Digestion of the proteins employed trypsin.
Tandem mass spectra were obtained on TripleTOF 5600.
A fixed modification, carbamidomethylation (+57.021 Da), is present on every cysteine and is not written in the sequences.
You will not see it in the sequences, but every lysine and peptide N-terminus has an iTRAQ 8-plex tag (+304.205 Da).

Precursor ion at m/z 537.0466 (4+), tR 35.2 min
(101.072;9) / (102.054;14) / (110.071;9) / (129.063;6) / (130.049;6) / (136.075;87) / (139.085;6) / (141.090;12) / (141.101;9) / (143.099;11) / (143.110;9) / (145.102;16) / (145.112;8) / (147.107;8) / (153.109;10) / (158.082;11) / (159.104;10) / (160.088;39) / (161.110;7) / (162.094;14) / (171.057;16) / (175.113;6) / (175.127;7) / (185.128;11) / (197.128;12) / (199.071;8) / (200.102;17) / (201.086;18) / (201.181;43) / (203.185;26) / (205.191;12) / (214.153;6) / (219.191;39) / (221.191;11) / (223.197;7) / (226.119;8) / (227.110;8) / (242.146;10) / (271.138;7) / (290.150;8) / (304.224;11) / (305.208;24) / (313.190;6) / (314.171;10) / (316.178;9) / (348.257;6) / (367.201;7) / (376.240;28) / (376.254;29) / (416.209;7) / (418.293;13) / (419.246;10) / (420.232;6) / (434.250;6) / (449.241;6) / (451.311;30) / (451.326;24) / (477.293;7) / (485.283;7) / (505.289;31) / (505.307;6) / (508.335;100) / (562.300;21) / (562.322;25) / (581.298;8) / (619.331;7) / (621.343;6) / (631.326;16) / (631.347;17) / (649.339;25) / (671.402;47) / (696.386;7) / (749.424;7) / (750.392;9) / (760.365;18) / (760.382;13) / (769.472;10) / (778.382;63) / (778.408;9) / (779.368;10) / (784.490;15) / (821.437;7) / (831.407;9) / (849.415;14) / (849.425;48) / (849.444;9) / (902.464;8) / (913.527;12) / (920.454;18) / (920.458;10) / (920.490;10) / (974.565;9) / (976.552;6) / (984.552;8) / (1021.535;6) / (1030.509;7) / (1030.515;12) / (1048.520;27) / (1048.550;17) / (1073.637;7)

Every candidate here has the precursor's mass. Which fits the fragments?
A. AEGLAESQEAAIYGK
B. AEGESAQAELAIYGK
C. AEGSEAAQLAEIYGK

Option C. Matches among the b and y ions: 7 for A, 10 for B and 14 for C.

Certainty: high
Peak annotations: {"101.072": "immonium Q", "102.054": "immonium E", "136.075": "immonium Y", "185.128": "internal-LA", "200.102": "internal-AQ", "201.086": "internal-EA", "271.138": "internal-AAQ", "314.171": "internal-LAE", "348.257": "a1", "376.254": "b1", "451.326": "y1", "477.293": "a2", "505.289": "b2", "508.335": "y2", "562.322": "b3", "631.326": "b4-H2O", "649.339": "b4", "671.402": "y3", "750.392": "a5", "760.382": "b5-H2O", "778.382": "b5", "784.490": "y4", "831.407": "b6-H2O", "849.425": "b6", "902.464": "b7-H2O", "913.527": "y5", "920.458": "b7", "984.552": "y6", "1030.509": "b8-H2O", "1048.520": "b8"}